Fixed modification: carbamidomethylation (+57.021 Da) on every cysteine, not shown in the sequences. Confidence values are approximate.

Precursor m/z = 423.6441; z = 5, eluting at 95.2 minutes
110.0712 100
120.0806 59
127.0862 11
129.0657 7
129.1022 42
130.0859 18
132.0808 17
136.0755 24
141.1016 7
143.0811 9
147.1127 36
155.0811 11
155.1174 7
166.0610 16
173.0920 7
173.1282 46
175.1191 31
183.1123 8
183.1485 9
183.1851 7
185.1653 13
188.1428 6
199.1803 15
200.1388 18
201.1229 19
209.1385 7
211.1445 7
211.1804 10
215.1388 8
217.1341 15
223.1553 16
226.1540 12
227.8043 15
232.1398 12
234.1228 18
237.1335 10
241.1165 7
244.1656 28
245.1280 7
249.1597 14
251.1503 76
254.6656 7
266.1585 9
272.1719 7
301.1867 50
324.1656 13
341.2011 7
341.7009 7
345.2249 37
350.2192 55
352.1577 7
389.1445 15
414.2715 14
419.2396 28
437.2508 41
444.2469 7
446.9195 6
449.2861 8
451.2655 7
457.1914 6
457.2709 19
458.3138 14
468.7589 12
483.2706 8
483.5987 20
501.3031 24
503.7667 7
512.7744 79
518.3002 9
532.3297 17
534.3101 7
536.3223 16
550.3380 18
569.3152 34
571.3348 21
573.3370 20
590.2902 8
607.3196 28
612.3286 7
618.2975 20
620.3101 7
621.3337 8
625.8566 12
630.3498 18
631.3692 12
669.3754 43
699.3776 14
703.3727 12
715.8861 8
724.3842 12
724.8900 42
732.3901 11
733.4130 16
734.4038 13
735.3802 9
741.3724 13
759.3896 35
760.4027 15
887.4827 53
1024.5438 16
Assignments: 147.11 is y1 +K, 244.17 is y2 +P, 301.19 is y3 +G, 414.27 is y4 +L, 501.30 is y5 +S, 630.35 is y6 +E, 759.39 is y7 +E, 887.48 is y8 +K, 444.25 is y8++, 1024.54 is y9 +H, 512.77 is y9++, 569.32 is y10++ +L, 625.86 is y11++ +L, 669.38 is y12++ +S, 350.22 is b3 +VLH, 449.29 is b4 +V, 536.32 is b5 +S, 129.10 is y1-H2O, 130.09 is y1-NH3, 226.15 is y2-H2O, 612.33 is y6-H2O, 741.37 is y7-H2O, 503.77 is y9-H2O++, 724.89 is y13-NH3++, 185.17 is a2, 127.09 is int. GP-CO, 155.08 is int. GP, 173.13 is int. SL-CO, 183.11 is int. SL-H2O, 201.12 is int. SL, 209.14 is int. HV-CO, 223.16 is int. LH-CO, 237.13 is int. HV, 251.15 is int. LH, 324.17 is int. HVS, 437.25 is int. LHVS, 451.27 is int. SLLH, 110.07 is H immonium
Interpretation: VLHVSLQSLLHKEESLGPK
P(correct): 99%
Runners-up: none found
PTMs: none | Chemical formula: C95H160N26O28 | Precursor mass error: -2.6 ppm | From protein: Exosome complex exonuclease RRP42 (Exosc7, Q9D0M0) | Protein positions: 265-283 | Order not fixed by the main ion series: V1-H3, L6-Q7

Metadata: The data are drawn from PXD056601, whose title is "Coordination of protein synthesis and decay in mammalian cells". The sample comes from Mus musculus. The sample was digested using trypsin. Spectra were acquired by HCD fragmentation; the instrument was Orbitrap Exploris 480.